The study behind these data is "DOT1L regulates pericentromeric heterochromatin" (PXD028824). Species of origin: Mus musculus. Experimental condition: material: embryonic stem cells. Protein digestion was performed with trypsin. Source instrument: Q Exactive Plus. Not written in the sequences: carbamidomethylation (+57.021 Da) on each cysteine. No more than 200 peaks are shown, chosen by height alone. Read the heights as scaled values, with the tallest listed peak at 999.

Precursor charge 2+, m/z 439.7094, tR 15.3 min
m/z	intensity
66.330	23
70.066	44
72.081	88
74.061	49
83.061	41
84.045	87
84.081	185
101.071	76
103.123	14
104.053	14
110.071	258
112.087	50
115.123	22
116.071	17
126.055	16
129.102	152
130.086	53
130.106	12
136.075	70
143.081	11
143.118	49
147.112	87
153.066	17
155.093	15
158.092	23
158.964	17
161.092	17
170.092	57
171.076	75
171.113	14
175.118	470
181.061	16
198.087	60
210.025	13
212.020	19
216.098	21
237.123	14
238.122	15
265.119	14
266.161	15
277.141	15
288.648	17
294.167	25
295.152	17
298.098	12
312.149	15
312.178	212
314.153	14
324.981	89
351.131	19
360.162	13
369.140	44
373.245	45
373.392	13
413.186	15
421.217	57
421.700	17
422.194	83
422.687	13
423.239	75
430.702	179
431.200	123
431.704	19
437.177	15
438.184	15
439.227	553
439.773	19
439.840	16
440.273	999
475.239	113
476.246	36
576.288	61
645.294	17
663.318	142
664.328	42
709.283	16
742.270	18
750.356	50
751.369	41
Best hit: QSSTYHR (very high, 99%)
Modifications: none; Chemical formula: C36H55N13O13; Error: +0.0 ppm; Cleavages seen: 6 of 6; Order taken from the database: none
Assigned peaks: T immonium = 74.06 | Q-NH3 immonium = 84.05 | a1 = 101.07 | H immonium = 110.07 | R-NH3 immonium = 112.09 | Y immonium = 136.08 | y1-NH3 = 158.09 | y1 = 175.12 | b2-H2O = 198.09 | b2 = 216.10 | int TY-CO = 237.12 | int TY = 265.12 | y4++ = 288.65 | y2-H2O = 294.17 | y2-NH3 = 295.15 | y2 = 312.18 | precursor-H2O++ = 430.70 | precursor-H2O++ isotope = 431.20 | precursor-H2O++ 2nd isotope = 431.70 | y3 = 475.24 | y3 isotope = 476.25 | y4 = 576.29 | y5 = 663.32 | y6 = 750.36